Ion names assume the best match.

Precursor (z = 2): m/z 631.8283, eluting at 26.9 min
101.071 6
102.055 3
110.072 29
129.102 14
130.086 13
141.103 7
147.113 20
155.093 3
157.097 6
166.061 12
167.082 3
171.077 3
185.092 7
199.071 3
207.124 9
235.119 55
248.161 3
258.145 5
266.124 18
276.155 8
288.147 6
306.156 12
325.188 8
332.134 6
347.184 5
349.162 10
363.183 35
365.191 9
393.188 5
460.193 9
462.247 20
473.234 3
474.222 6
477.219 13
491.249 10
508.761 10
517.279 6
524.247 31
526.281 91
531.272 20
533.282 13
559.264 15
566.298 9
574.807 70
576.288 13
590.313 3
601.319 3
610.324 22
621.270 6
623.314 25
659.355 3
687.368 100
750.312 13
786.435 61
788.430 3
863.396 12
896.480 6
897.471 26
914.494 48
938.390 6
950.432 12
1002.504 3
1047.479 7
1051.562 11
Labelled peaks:
101.071 Imm-Q
102.055 Imm-E
110.072 Imm-H
129.102 y1-H2O
130.086 y1-NH3
147.113 y1
207.124 internal PH-CO
235.119 internal PH
258.145 y2-H2O
266.124 internal HQ
276.155 y2
325.188 internal QVP
349.162 b3
365.191 internal HQV
460.193 b4-NH3
462.247 internal PHQV
473.234 y4-H2O
474.222 y4-NH3
477.219 b4
491.249 y4
517.279 y9-H2O²⁺
526.281 y9²⁺
559.264 b5-NH3
566.298 y10-NH3²⁺
574.807 y10²⁺
576.288 b5
590.313 y5
623.314 p-NH3²⁺
687.368 y6
786.435 y7
896.480 y8-H2O
897.471 y8-NH3
914.494 y8
1051.562 y9
Rank 1: (+43.01)-APHQVPVQSEK, secure
PTMs: carbamylation on the N-terminus | Elemental formula: C54H87N17O18 | Mass error: +0.4 ppm | Explained intensity: 73% | Bond coverage: 9 of 10 | Protein: Pre-mRNA cleavage complex 2 protein Pcf11 (PCF11, O94913) | Location: 268-278 | Organism: Homo sapiens | Neutral mass: 1261.642 Da | Order not shown by the fragments: Q8-S9

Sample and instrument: The sample was prepared from Homo sapiens. The sample: strain: U2OS; treatment: untreated; time: 0 h; extract: His10-SUMO-2 conjugate purification (denaturing). The digesting enzyme was trypsin. Fragmented by HCD.